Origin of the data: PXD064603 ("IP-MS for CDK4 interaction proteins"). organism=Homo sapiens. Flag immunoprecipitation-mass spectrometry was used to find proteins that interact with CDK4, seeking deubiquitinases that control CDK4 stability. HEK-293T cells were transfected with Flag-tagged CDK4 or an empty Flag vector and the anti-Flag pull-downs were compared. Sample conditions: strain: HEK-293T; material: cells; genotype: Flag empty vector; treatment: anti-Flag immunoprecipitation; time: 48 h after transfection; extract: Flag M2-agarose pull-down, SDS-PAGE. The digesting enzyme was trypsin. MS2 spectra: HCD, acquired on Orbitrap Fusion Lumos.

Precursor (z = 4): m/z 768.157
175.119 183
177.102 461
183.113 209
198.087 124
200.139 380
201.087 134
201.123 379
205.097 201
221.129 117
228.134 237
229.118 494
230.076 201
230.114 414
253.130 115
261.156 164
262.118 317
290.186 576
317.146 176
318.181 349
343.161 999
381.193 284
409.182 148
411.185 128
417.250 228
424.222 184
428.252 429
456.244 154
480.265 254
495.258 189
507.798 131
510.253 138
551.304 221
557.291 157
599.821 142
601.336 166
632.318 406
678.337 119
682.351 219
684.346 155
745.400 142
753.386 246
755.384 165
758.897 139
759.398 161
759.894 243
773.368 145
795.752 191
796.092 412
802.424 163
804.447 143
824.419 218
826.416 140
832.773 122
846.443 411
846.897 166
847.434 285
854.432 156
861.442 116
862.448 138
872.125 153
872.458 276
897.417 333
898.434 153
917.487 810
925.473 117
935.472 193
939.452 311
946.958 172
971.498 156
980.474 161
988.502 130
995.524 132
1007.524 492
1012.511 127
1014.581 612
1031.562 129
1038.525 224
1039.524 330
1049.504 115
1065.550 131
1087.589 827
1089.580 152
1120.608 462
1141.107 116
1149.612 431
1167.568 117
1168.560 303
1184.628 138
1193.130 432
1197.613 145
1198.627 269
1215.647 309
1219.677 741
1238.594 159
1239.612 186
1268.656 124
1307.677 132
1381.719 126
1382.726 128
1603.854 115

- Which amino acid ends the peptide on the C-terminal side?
  Lysine, symbol K.

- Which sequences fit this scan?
  LDNITQSPFLSHITSSIQGLATIHAYNK (confident, 99%)

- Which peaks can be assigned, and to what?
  {"201.123": "a2", "229.118": "b2", "261.156": "y2", "317.146": "int TQS", "343.161": "b3", "424.222": "y3", "428.252": "a4", "456.244": "b4", "495.258": "y4", "557.291": "b5", "599.821": "y11-NH3(2+)", "632.318": "y5", "745.400": "y6", "795.752": "y22(3+)", "796.092": "y22(3+)+i", "802.424": "y15(2+)", "846.443": "y7", "872.125": "y24(3+)", "872.458": "y24(3+)+i", "917.487": "y8", "1087.589": "y10", "1141.107": "y21-NH3(2+)", "1149.612": "y21(2+)", "1184.628": "y22-NH3(2+)", "1193.130": "y22(2+)", "1215.647": "y11", "1307.677": "y24(2+)", "1603.854": "y15"}

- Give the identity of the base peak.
  m/z 343.161: b3, the first 3 residues (LDN), charge 1+.

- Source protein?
  ATP-binding cassette sub-family C member 5 (ABCC5, O15440), residues 1042 to 1069.

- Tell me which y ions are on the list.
  y2, y3, y4, y5, y6, y7, y8, y10, y11, y15, y21, y22 and y24.